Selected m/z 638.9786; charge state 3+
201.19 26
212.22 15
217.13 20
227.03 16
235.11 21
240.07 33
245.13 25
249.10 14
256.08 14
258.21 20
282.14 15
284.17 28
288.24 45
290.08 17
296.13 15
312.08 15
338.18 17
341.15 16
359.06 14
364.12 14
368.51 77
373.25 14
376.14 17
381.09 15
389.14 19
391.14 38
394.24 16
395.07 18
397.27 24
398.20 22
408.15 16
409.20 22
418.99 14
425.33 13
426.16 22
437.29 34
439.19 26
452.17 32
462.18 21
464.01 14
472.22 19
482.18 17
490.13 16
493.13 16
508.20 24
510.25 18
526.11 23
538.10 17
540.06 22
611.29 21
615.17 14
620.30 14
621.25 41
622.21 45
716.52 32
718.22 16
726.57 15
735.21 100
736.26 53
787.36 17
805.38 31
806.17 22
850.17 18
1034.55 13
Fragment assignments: 735.21 y(5); 368.51 y(5)++; 736.26 y(5) iso1; 437.29 b(4); 452.17 y(3); 805.38 b(8); 201.19 b(2); 850.17 y(6); 338.18 y(2); 282.14 b(3)-H2O; 620.30 y(4)-H2O
Likeliest peptide: VTVHPTLGMEDPWNYR [almost certain, 99%]
Modified residues: none | Molecular formula: C86H127N23O25S | Monoisotopic mass: 1913.9094 Da | Intensity explained: 28% | Bonds covered: 7 of 15 | Protein: 23S rRNA (uracil-C(5))-methyltransferase RlmCD (rlmCD, O31503) | Location: 119-134 | Order taken from the database: V1-T2, V3-H4, P5-G8, M9-E10, P12-W13, Y15-R16

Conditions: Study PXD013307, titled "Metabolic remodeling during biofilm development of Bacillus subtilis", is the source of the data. The sample originates from Bacillus subtilis subsp. subtilis NCIB 3610 = ATCC 6051 = DSM 10. Sample conditions: strain: NCIB 3610; material: pellicle biofilm cells; time: 28 h. Protein cleavage by trypsin. For these spectra the fragmentation method was HCD. Fragments were measured at unit resolution, so match them within 0.5 m/z.